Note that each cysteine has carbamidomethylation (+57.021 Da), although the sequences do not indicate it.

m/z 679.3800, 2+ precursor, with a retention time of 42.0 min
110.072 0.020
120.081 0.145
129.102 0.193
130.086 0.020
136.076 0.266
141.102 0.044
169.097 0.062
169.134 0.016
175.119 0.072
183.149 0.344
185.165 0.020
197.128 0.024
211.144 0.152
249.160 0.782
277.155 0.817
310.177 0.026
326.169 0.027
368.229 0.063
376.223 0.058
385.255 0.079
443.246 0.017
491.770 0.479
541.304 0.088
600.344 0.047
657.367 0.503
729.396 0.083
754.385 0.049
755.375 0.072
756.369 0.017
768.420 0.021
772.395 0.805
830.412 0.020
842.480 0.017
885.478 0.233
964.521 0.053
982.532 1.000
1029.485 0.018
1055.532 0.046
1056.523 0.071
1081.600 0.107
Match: LYVPLN(deam)GSQPIR (0.99)
Modified residues: deamidation on N6
Formula: C62H100N16O18
Monoisotopic mass: 1356.7402 Da
Organism: Homo sapiens
Order not shown by the fragments: L1-Y2, S8-Q9, P10-I11
Peaks accounted for: 982.53: y9+, 277.16: b2+, 772.40: y7+, 249.16: a2+, 657.37: y6+, 491.77: y9++, 183.15: int(PL-CO), 136.08: imm Y, 885.48: y8+, 211.14: int(PL), 1081.60: y10+, 541.30: y10++, 385.26: y3+, 755.38: y7-NH3+, 175.12: y1+, 368.23: y3-NH3+, 376.22: b3+, 964.52: y9-H2O+, 754.39: y7-H2O+, 600.34: y5+, 326.17: int(PLN(deam)), 197.13: int(VP), 443.25: y8++, 169.13: int(VP-CO)

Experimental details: Sample species: Homo sapiens. Fragmentation was carried out by HCD.